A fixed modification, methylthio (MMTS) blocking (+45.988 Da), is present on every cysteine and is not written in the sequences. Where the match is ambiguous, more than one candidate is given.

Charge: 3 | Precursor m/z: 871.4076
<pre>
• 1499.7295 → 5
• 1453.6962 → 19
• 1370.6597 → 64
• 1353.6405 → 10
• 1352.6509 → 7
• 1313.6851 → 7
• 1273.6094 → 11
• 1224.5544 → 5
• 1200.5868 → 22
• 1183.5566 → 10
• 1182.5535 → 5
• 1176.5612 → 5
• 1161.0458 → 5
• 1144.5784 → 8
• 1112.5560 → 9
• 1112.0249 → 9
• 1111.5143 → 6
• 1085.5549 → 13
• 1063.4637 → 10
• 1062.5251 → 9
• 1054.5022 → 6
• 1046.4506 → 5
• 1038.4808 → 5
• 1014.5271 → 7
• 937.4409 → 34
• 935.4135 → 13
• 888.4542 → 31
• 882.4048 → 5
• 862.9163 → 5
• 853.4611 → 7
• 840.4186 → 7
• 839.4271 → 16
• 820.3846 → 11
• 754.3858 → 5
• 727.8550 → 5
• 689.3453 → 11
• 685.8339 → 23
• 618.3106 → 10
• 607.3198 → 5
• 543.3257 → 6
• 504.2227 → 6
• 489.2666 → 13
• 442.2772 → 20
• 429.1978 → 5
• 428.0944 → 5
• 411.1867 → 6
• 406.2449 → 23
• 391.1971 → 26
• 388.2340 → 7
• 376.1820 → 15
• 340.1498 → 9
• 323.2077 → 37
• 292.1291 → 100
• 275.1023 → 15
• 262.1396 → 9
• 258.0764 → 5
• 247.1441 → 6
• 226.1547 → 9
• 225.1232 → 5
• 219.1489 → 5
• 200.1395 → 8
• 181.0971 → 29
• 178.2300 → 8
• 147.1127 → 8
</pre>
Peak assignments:
| m/z | ion |
|---|---|
| 147.1127 | y1+ +K |
| 262.1396 | y2+ +D |
| 376.1820 | y3+ +N |
| 489.2666 | y4+ +L |
| 618.3106 | y5+ +E |
| 689.3453 | y6+ +A |
| 820.3846 | y7+ +M |
| 935.4135 | y8+ +D |
| 1063.4637 | y9+ +Q |
| 1176.5612 | y10+ +L |
| 1273.6094 | y11+ +P |
| 1370.6597 | y12+ +P |
| 685.8339 | y12++ |
| 937.4409 | y16++ |
| 1111.5143 | y19++ +FSN |
| 1161.0458 | y20++ +V |
| 292.1291 | b2+ +YQ |
| 391.1971 | b3+ +V |
| 1046.4506 | y9-NH3+ |
| 1352.6509 | y12-H2O+ |
| 1353.6405 | y12-NH3+ |
| 1453.6962 | y13-H3PO4+ |
| 888.4542 | y16-H3PO4++ |
| 1062.5251 | y19-H3PO4++ |
| 275.1023 | b2-NH3+ |
| 1144.5784 | b10-H3PO4+ |
| 1224.5544 | b10-H2O+ |
| 219.1489 | internal-VF-CO |
| 226.1547 | internal-PK |
| 247.1441 | internal-VF |
| 323.2077 | internal-PPK |
| 504.2227 | internal-PPKT[Phospho] |
| 1112.0249 | y19++ isotope |
Leading candidate: YQVFSNPPKT[Phospho]PPLQDMAELNDK
Conf.: 75%
Runners-up: another sequence or form (25%)

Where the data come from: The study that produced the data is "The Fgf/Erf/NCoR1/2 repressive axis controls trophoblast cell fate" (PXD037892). The specimen is from Mus musculus. Recorded for this sample: strain: TSGFP trophoblast stem cell line; material: trophoblast stem cells; genotype: Tbl1x-3xFlag overexpression; treatment: PD0325901; dose: 3 µM; extract: anti-FLAG co-immunoprecipitation of nuclear extract, on-bead digest; method: Orbitrap Fusion Lumos. The proteins were cleaved with trypsin. Dissociation method: HCD.